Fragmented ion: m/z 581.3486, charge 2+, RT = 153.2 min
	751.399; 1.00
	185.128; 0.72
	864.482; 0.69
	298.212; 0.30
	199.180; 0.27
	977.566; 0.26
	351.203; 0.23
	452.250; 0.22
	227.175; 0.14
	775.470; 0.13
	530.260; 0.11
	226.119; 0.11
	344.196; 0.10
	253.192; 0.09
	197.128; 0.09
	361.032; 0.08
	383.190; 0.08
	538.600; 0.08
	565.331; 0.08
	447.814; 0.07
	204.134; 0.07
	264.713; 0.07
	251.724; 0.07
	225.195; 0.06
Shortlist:
1) ALLIGELTFGK: 99%
Chemical formula: C55H92N12O15 | Mass error: +1.8 ppm | Explained intensity: 78% | Bond coverage: 7 of 10 | From protein: Carboxyl-terminal protease (ctpA-1, Q8KD83) | Taxon: Chlorobaculum tepidum | Neutral mass: 1160.683 Da | Stretches of unproven order: A1-L2, G5-E6, G10-K11
Assigned peaks:
	751.399; 1.00 [y7]
	185.128; 0.72 [b2]
	864.482; 0.69 [y8]
	298.212; 0.30 [b3]
	199.180; 0.27 [internal LL-CO]
	977.566; 0.26 [y9]
	351.203; 0.23 [y3]
	452.250; 0.22 [y4]
	227.175; 0.14 [internal LL]
	775.470; 0.13 [?]
	530.260; 0.11 [?]
	226.119; 0.11 [?]
	344.196; 0.10 [?]
	253.192; 0.09 [?]
	197.128; 0.09 [?]
	361.032; 0.08 [?]
	383.190; 0.08 [?]
	538.600; 0.08 [?]
	565.331; 0.08 [y5]
	447.814; 0.07 [?]
	204.134; 0.07 [y2]
	264.713; 0.07 [?]
	251.724; 0.07 [?]
	225.195; 0.06 [?]

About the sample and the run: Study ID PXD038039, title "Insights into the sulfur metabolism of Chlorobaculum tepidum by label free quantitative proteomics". Organism(s): Chlorobaculum tepidum TLS. Sample conditions: material: whole cell lysate; time: 40 hours post incubation. Proteolysis: trypsin. Dissociation method: HCD.